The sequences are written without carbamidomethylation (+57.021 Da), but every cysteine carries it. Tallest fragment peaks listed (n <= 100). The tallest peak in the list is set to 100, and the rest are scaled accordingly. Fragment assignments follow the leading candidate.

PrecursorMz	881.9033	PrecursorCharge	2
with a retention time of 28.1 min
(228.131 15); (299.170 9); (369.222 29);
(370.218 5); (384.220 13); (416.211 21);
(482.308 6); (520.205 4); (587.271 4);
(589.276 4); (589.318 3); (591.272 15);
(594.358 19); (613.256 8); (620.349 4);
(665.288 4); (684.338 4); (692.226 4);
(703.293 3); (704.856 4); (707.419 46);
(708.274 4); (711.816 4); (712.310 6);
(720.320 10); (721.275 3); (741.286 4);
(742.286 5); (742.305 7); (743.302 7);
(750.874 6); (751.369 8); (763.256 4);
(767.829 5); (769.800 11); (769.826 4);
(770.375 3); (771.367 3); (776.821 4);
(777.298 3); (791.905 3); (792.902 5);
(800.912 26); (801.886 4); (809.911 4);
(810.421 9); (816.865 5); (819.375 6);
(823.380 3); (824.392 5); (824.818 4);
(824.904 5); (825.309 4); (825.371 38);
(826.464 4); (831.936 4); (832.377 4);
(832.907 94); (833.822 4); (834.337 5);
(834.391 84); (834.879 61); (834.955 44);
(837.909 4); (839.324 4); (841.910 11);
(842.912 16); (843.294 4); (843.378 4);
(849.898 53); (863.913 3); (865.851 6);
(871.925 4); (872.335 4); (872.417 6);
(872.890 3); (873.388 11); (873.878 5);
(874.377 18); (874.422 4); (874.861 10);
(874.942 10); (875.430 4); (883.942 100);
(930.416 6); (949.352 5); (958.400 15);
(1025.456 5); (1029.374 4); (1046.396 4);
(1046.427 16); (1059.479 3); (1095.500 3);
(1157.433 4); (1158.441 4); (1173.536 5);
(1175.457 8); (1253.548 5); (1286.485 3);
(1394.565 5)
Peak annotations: y3 369.222, y4 482.308, y6 707.419, y7 874.422, y12²⁺ 750.874, b11 1394.565, y11-H2O²⁺ 684.338, b6-H2O 743.302, b8-H3PO4 958.400, parent-H3PO4²⁺ 832.907, parent-CH4SO²⁺ 849.898, parent-H2O²⁺ 872.890, parent-NH3²⁺ 873.388, y12²⁺ isotope 751.369
Leading candidate: M[Oxidation]DDNLRQS[Phospho]PQLPPR
Confidence: fairly high, 90%
Modifications: oxidation on M1 and phosphorylation on S8 | Formula: C69H116N23O27PS | Theoretical neutral mass: 1761.7869 Da | Error: +2.9 ppm | Backbone bonds with an ion: 5 of 13 | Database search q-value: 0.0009 | Organism: Homo sapiens | Order taken from the database: M1-D2, D3-Q7, P9-Q10, P12-R14

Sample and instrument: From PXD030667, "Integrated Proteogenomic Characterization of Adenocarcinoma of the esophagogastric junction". The sample derives from Homo sapiens. Digestion protease: trypsin. For these measurements the instrument was autoflex.